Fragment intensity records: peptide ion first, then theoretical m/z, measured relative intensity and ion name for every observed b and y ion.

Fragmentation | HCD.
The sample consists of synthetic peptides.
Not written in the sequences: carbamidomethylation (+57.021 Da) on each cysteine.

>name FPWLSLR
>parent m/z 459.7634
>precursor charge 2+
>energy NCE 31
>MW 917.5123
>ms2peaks
771.451 21 (y6)
674.398 84 (y5)
488.319 55 (y4)
431.208 3 (b3)
386.229 100 (y6²⁺)
375.235 20 (y3)
337.703 2 (y5²⁺)
288.203 2 (y2)
245.128 10 (b2)
175.119 6 (y1)

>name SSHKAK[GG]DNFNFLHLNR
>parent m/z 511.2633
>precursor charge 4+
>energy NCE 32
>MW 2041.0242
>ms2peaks
913.500 10 (y7)
865.958 3 (y13²⁺)
801.910 6 (y12²⁺)
799.457 11 (y6)
752.371 3 (b12²⁺)
695.829 12 (b11²⁺)
652.389 29 (y5)
645.323 9 (y10²⁺)
623.327 17 (y14³⁺)
622.294 19 (b10²⁺)
587.809 7 (y9²⁺)
585.297 5 (b14³⁺)
577.641 12 (y13³⁺)
565.273 11 (b9²⁺)
539.305 100 (y4)
530.788 12 (y8²⁺)
511.262 55 (b5)
491.739 4 (b8²⁺)
457.254 9 (y7²⁺)
440.225 9 (b4)
434.717 4 (b7²⁺)
415.199 4 (b10³⁺)
402.246 47 (y3)
400.232 6 (y6²⁺)
377.204 2 (b6²⁺)
326.698 7 (y5²⁺)
312.130 8 (b3)
289.162 13 (y2)
270.156 32 (y4²⁺)
175.119 9 (y1)
175.071 7 (b2)

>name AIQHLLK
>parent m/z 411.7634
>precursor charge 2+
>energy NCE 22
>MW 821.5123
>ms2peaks
751.482 3 (y6)
676.414 23 (b6)
638.398 100 (y5)
563.330 18 (b5)
510.340 26 (y4)
450.246 6 (b4)
376.245 24 (y6²⁺)
373.281 7 (y3)
319.703 15 (y5²⁺)
313.187 5 (b3)
260.197 10 (y2)
185.128 31 (b2)
147.113 21 (y1)

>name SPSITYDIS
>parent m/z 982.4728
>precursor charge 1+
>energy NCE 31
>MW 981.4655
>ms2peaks
877.430 9 (b8)
764.346 100 (b7)
649.319 13 (b6)
486.256 55 (b5)
385.208 44 (b4)
272.124 86 (b3)
219.134 9 (y2)
185.092 75 (b2)

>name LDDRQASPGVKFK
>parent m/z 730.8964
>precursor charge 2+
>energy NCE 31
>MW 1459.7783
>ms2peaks
1167.612 26 (b11)
1039.517 55 (b10)
940.448 15 (b9)
833.488 2 (y8)
786.374 25 (b7)
762.451 4 (y7)
699.342 5 (b6)
675.419 16 (y6)
674.354 2 (y12²⁺)
657.844 45 (b12²⁺)
616.841 100 (y11²⁺)
584.309 5 (b11²⁺)
559.327 18 (y10²⁺)
521.345 2 (y4)
520.262 6 (b10²⁺)
500.246 4 (b4)
470.728 5 (b9²⁺)
422.276 21 (y3)
294.181 41 (y2)
147.113 12 (y1)

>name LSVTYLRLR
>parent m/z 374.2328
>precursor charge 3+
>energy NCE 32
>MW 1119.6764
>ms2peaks
833.488 2 (b7)
821.499 8 (y6)
557.388 3 (y4)
504.303 100 (y8²⁺)
460.787 38 (y7²⁺)
444.304 2 (y3)
411.253 28 (y6²⁺)
360.729 6 (y5²⁺)
288.203 5 (y2)
279.198 1 (y4²⁺)
201.123 7 (b2)
175.119 16 (y1)

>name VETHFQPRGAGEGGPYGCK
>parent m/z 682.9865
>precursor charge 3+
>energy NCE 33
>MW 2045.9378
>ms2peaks
1423.671 2 (b14)
1305.600 6 (y13)
1052.447 4 (y11)
974.442 11 (y18²⁺)
950.923 1 (b18²⁺)
924.388 5 (y9)
909.921 44 (y17²⁺)
870.908 5 (b17²⁺)
859.397 35 (y16²⁺)
842.397 4 (b16²⁺)
790.867 100 (y15²⁺)
760.866 3 (b15²⁺)
742.352 7 (b6)
738.324 10 (y7)
717.333 28 (y14²⁺)
712.339 21 (b14²⁺)
683.829 7 (b13²⁺)
681.302 4 (y6)
655.318 3 (b12²⁺)
653.304 37 (y13²⁺)
624.281 8 (y5)
614.293 7 (b5)
527.228 2 (y4)
467.225 9 (b4)
364.165 19 (y3)
330.166 4 (b3)
307.143 16 (y2)
229.118 25 (b2)
147.113 12 (y1)

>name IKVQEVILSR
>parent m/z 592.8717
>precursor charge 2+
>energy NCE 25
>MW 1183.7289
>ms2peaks
1071.652 2 (y9)
1010.624 1 (b9)
943.557 100 (y8)
923.592 4 (b8)
844.489 48 (y7)
810.508 4 (b7)
716.430 20 (y6)
697.424 5 (b6)
598.356 5 (b5)
587.388 17 (y5)
536.330 54 (y9²⁺)
488.319 10 (y4)
472.282 3 (y8²⁺)
469.313 3 (b4)
375.235 8 (y3)
341.255 18 (b3)
262.151 6 (y2)
242.186 44 (b2)
175.119 3 (y1)